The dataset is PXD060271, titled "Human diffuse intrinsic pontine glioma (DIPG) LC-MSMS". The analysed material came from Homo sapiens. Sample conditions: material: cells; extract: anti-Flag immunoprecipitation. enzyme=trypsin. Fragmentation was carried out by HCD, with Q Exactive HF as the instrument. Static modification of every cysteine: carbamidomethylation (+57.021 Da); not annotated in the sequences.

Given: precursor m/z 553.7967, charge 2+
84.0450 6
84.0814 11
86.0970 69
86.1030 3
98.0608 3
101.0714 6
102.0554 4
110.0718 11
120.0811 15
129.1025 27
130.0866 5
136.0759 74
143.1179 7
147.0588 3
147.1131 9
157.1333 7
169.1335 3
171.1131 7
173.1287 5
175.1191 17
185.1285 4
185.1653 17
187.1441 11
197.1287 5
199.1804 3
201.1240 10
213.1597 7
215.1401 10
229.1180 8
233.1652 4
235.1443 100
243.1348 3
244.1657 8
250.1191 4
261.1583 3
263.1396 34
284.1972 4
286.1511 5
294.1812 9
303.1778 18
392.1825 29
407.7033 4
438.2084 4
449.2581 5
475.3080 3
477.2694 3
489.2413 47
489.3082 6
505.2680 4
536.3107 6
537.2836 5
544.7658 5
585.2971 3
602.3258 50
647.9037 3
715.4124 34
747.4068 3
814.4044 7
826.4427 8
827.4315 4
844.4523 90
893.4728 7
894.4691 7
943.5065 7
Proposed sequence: YVEILGEQR (99%)
Monoisotopic mass: 1105.5768 Da
Cleavages seen: 6 of 8
Stretches of unproven order: Y1-V2, G6-E7
Matched peaks: 175.1191 = y1+, 303.1778 = y2+, 489.2413 = y4+, 602.3258 = y5+, 715.4124 = y6+, 844.4523 = y7+, 263.1396 = b2+, 392.1825 = b3+, 505.2680 = b4+, 286.1511 = y2-NH3+, 585.2971 = y5-NH3+, 826.4427 = y7-H2O+, 827.4315 = y7-NH3+, 235.1443 = a2+, 477.2694 = a4+, 143.1179 = internal LG-CO, 171.1131 = internal LG, 201.1240 = internal VE-CO, 215.1401 = internal EI-CO, 229.1180 = internal VE, 243.1348 = internal EI, 284.1972 = internal ILG, 84.0450 = imm. E-H2O, 86.0970 = imm. L/I, 101.0714 = imm. Q, 102.0554 = imm. E, 136.0759 = imm. Y